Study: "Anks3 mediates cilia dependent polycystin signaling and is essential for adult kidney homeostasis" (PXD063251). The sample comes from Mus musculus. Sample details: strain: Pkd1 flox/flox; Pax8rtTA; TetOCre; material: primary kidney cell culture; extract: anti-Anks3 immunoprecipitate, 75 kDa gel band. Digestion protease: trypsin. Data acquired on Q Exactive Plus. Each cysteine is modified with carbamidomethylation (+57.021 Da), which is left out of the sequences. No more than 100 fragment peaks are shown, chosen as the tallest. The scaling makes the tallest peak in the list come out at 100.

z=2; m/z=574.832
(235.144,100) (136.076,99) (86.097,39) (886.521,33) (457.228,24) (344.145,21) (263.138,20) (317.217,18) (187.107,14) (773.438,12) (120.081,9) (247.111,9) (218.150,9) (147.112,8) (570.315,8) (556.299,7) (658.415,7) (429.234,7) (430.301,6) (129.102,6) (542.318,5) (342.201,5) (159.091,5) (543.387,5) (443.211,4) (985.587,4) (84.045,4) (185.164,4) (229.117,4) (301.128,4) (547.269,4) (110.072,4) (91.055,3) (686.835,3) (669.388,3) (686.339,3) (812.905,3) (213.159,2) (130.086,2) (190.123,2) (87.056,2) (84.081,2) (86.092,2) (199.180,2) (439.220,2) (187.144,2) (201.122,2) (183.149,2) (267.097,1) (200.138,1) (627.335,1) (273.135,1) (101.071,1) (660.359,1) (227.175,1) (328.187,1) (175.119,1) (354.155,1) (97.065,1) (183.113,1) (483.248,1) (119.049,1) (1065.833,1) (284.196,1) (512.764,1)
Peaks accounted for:
147.112  y(1) +K
218.150  y(2) +A
317.217  y(3) +V
430.301  y(4) +I
543.387  y(5) +L
658.415  y(6) +D
773.438  y(7) +D
886.521  y(8) +L
985.587  y(9) +V
263.138  b(2) +YV
129.102  y(1)-H2O
130.086  y(1)-NH3
200.138  y(2)-H2O
201.122  y(2)-NH3
235.144  a(2)
185.164  internal-VL-CO
199.180  internal-LI-CO
213.159  internal-VL
227.175  internal-LI
229.117  internal-LD
284.196  internal-IVA
328.187  internal-VLD
342.201  internal-DLI
344.145  internal-LDD
443.211  internal-VLDD
457.228  internal-LDDL
84.081  imm. K-NH3
86.097  imm. L/I
136.076  imm. Y
Suggested sequence: YVLDDLIVAK
Reliability: firm, 99%
Other contenders: -
Chemical formula: C54H89N11O16 | Theoretical neutral mass: 1147.6489 Da | Share of listed intensity explained: 79% | Bond coverage: 9 of 9 | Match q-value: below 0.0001 | Source protein: Exocyst complex component 3 (Exoc3, Q6KAR6) | Observed mass: 1147.649 Da | Stretches of unproven order: none